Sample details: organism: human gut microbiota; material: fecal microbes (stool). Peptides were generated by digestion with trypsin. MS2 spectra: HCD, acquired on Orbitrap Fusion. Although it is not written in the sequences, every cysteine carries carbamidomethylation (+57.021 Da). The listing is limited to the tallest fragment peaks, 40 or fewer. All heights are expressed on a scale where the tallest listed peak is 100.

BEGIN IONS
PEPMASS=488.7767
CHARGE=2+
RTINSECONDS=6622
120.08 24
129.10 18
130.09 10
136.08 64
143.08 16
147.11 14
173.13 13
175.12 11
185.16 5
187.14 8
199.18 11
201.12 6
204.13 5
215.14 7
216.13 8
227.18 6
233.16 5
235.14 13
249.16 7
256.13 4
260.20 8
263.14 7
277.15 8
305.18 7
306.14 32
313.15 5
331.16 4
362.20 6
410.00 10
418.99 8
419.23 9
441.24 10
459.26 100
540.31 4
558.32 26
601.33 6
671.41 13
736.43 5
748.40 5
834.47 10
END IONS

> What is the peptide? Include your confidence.
(+43.01)-VYLVPGTGK
Confidence: 90%

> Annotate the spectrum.
147.11: y1, 204.13: y2, 305.18: y3, 362.20: y4, 459.26: y5, 558.32: y6, 671.41: y7, 834.47: y8, 143.08: b1, 306.14: b2, 419.23: b3, 129.10: y1-H2O, 130.09: y1-NH3, 441.24: y5-H2O, 540.31: y6-H2O, 249.16: internal YL-CO, 256.13: internal PGT, 277.15: internal YL, 313.15: internal PGTG, 136.08: Imm-Y

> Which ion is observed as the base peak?
For m/z 459.26, the assignment is y5: the last 5 residues (PGTGK), charge 1+.

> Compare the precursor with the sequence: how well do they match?
The error is -0.1 ppm relative to the theoretical m/z of 488.7767.